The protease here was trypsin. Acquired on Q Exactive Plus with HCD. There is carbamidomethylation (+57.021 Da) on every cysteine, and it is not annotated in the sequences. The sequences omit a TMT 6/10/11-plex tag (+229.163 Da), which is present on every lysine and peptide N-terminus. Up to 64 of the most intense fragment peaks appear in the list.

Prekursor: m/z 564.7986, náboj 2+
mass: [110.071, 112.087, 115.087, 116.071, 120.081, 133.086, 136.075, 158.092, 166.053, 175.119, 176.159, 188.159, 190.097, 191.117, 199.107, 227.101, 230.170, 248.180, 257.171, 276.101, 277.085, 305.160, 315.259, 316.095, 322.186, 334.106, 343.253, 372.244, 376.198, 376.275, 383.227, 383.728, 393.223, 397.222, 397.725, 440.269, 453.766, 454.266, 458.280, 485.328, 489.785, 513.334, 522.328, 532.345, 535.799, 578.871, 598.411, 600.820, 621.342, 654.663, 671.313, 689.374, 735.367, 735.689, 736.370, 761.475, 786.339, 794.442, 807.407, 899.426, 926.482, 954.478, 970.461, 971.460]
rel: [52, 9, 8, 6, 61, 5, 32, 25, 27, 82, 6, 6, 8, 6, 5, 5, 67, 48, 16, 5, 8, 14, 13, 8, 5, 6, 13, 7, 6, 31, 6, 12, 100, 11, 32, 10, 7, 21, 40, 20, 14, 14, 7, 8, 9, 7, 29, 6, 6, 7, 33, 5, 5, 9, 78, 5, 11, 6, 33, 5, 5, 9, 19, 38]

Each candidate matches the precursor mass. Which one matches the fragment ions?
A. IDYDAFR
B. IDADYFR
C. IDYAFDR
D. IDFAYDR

(A)

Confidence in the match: 99%
Matched peaks: 112.087 imm. R-NH3; 120.081 imm. F; 136.075 imm. Y; 158.092 y1-NH3; 175.119 y1; 230.170 whole tag; 305.160 y2-NH3; 315.259 a1; 322.186 y2; 343.253 b1; 376.198 y3-NH3; 393.223 y3; 440.269 b2-H2O; 458.280 b2; 621.342 b3; 671.313 y5; 736.370 b4; 786.339 y6; 807.407 b5; 926.482 a6; 954.478 b6